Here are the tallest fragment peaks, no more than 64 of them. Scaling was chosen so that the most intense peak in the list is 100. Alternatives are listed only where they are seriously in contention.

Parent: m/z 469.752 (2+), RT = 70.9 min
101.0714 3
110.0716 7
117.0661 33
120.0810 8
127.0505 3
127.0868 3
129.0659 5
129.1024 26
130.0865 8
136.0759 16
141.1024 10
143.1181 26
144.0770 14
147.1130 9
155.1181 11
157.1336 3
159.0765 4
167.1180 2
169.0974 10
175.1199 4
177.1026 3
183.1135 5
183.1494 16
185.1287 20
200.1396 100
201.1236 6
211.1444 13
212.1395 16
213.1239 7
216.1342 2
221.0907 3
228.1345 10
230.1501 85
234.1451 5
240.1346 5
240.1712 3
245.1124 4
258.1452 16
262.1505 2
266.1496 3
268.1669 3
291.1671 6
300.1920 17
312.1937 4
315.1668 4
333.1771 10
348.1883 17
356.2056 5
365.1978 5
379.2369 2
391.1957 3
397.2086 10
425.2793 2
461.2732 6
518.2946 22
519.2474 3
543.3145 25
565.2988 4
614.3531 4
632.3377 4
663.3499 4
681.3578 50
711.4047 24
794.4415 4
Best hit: [Carbamidomethyl]-SLYGLGGSK
Estimated confidence: probable
Modified residues: carbamidomethylation on the N-terminus | Matched intensity: 43% | Backbone bonds with an ion: 8 of 8 | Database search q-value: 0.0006
Labelled peaks: 147.1130 (y1), 234.1451 (y2), 291.1671 (y3), 348.1883 (y4), 461.2732 (y5), 518.2946 (y6), 681.3578 (y7), 794.4415 (y8), 258.1452 (b2), 129.1024 (y1-18), 130.0865 (y1-17), 216.1342 (y2-18), 663.3499 (y7-18), 240.1346 (b2-18), 117.0661 (a1), 230.1501 (a2), 228.1345 (GLG internal), 315.1668 (LGGS internal), 391.1957 (YGLG internal), 136.0759 (immonium Y)

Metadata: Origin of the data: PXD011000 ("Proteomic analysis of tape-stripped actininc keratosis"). Origin (species): Homo sapiens. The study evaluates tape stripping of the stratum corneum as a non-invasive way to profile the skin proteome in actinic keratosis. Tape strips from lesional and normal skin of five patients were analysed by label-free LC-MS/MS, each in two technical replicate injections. Recorded for this sample: material: skin stratum corneum (tape strip); clinical group: actinic keratosis lesion. Peptides were generated by digestion with trypsin. The mass spectrometer used was Q Exactive, with HCD as the fragmentation method.